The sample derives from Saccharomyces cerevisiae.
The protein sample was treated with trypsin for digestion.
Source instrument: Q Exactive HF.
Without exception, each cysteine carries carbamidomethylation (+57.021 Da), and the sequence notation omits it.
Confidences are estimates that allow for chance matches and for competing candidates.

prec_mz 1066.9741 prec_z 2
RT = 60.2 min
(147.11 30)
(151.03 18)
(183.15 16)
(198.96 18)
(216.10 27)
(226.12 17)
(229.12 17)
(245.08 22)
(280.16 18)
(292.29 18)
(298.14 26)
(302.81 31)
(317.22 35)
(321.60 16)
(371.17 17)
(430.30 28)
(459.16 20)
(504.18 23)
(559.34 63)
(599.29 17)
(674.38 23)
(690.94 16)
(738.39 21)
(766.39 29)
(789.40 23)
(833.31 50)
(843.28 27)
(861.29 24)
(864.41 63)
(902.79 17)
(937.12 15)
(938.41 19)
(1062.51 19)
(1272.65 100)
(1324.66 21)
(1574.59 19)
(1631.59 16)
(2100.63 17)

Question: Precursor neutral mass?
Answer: Taking the proton mass 1.00728 off the m/z and then multiplying by 2 gives 2131.934 Da.

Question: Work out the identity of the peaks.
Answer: 147.11 y1; 216.10 b2; 229.12 internal ID; 245.08 internal DE; 317.22 y3; 371.17 internal PLC; 430.30 y4; 459.16 b4-H2O; 559.34 y5; 599.29 internal PLCID; 674.38 y6; 789.40 y7; 833.31 a7; 843.28 b7-H2O; 861.29 b7; 1062.51 y9; 1272.65 y11; 1574.59 b13

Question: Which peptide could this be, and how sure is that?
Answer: TNTCCSHPLCIDDELGLK
Estimated probability: 0.99

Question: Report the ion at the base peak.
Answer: Identity of m/z 1272.65: y11 - the last 11 residues (PLCIDDELGLK), charge 1+.

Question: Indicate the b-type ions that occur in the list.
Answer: b2, b7 and b13.

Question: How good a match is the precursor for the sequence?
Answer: Computed m/z 1066.9741, giving 0.0 ppm error.

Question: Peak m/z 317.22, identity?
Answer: m/z 317.22, ion y3, the last 3 residues (GLK), charge 1+.